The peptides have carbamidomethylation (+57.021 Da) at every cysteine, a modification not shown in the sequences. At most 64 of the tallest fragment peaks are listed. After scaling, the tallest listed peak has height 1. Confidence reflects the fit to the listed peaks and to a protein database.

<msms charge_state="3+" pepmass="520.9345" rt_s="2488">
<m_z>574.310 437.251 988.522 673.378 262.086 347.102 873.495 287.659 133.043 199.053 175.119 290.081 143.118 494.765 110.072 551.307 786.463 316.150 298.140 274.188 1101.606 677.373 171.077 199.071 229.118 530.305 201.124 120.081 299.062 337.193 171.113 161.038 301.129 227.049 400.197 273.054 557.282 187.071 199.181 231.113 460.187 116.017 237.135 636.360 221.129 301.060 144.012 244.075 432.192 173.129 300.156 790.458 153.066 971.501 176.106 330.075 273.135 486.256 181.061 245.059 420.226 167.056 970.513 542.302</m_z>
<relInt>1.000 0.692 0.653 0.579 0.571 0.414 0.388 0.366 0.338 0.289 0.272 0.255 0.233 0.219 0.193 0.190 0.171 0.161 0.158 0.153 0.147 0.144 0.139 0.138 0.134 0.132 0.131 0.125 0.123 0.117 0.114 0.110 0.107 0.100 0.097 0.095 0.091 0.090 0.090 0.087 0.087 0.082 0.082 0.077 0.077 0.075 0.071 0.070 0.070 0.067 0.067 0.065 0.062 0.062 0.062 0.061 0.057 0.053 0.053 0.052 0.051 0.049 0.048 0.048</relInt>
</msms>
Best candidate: CEGLIDSLVHYVR, 99%
Elemental formula: C68H109N19O21S | Error: +3.2 ppm | Intensity explained: 79% | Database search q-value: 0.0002 | Observed mass: 1559.782 Da
Annotation:
m/z 175.119: y1+ +R
m/z 274.188: y2+ +V
m/z 437.251: y3+ +Y
m/z 574.310: y4+ +H
m/z 287.659: y4++
m/z 673.378: y5+ +V
m/z 337.193: y5++
m/z 786.463: y6+ +L
m/z 873.495: y7+ +S
m/z 988.522: y8+ +D
m/z 494.765: y8++
m/z 1101.606: y9+ +I
m/z 551.307: y9++
m/z 636.360: y11++ +GL
m/z 290.081: b2+ +CE
m/z 347.102: b3+ +G
m/z 460.187: b4+ +L
m/z 420.226: y3-NH3+
m/z 557.282: y4-NH3+
m/z 970.513: y8-H2O+
m/z 971.501: y8-NH3+
m/z 486.256: y8-NH3++
m/z 542.302: y9-H2O++
m/z 133.043: a1+
m/z 262.086: a2+
m/z 432.192: a4+
m/z 143.118: int. GL-CO
m/z 171.113: int. GL
m/z 173.129: int. SL-CO
m/z 187.071: int. EG
m/z 201.124: int. SL
m/z 229.118: int. ID
m/z 237.135: int. VH
m/z 273.135: int. HY-CO
m/z 298.140: int. IDS-H2O
m/z 300.156: int. EGL
m/z 301.129: int. HY
m/z 316.150: int. IDS
m/z 400.197: int. VHY
m/z 110.072: H immonium

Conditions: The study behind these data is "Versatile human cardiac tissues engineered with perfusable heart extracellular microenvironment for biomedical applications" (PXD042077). The material is from Sus scrofa domesticus. Sample details: material: decellularized heart extracellular matrix hydrogel. Proteins were cut into peptides with trypsin. These are HCD spectra acquired on Q Exactive HF.